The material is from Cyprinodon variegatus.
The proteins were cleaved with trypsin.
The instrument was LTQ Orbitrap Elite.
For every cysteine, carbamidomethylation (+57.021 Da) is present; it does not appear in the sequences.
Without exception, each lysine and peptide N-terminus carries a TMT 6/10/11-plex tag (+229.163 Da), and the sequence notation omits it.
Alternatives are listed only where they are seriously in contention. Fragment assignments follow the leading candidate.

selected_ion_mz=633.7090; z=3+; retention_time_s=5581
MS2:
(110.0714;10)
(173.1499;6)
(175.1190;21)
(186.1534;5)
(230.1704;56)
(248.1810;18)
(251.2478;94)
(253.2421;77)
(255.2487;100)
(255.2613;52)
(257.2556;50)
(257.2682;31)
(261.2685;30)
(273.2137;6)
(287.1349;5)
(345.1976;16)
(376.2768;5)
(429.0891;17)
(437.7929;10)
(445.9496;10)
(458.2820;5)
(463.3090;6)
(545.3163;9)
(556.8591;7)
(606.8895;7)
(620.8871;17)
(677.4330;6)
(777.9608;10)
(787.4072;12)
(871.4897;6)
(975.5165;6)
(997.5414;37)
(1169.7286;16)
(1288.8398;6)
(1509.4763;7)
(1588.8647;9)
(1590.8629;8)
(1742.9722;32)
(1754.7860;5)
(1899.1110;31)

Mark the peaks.
y1 +R = 175.1190 | y7 = 787.4072 | y9 +PI = 997.5414 | y12++ +LSK = 777.9608 | b1 +D = 345.1976 | b2 +L = 458.2820 | b3 +S = 545.3163 | b6++ +KPI = 556.8591 | b7 +G = 1169.7286 | b8++ +A = 620.8871 | b9++ +L = 677.4330 | y2-NH3 = 287.1349 | prec = 1899.1110 | cleaved tag = 230.1704

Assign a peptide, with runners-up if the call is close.
DLSKPIGALNQER
Reliability: high, 99%

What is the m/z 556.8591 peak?
m/z 556.8591 is assigned as b6++, that is, the first 6 residues (DLSKPI), charge 2+.

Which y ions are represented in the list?
y1, y7, y9 and y12.

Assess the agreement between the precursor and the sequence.
The calculated value is m/z 633.7070, and the resulting error is +3.2 ppm.

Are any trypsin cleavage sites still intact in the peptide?
Count: 0.